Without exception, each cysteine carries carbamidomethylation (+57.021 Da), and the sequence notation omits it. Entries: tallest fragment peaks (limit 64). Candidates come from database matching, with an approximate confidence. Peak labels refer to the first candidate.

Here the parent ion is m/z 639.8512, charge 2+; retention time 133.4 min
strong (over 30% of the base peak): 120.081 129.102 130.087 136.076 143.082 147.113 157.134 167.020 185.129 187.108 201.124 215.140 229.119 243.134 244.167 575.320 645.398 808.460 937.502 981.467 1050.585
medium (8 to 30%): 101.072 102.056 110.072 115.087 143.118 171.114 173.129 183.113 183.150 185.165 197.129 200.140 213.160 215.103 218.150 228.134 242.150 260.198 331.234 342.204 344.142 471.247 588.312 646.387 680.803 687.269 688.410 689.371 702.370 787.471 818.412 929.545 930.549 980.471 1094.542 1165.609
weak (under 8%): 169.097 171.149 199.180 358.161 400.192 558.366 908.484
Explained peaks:
imm. Q: 101.072
imm. E: 102.056
y1-H2O: 129.102
y1-NH3: 130.087
imm. Y: 136.076
y1: 147.113
y2-H2O: 200.140
a2: 201.124
y2: 218.150
b2: 229.119
y3: 331.234
b3: 342.204
int. DIE: 358.161
b4: 471.247
y5: 558.366
y6: 645.398
y7: 808.460
y8: 937.502
y9: 1050.585
y10: 1165.609
Best candidate: LDIEYSQVLAK (prob. 0.99)
Formula: C58H95N13O19
Matched intensity: 46%
Bonds covered: 9 of 10
Protein match: Ferrochelatase, mitochondrial (FECH, P22830)
Taxon: Homo sapiens
Residues the ladder does not order: Q7-V8

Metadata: The sample was taken from Homo sapiens. Sample details: method: Q Exactive, LC-MS/MS. MS2 fragmentation method: HCD.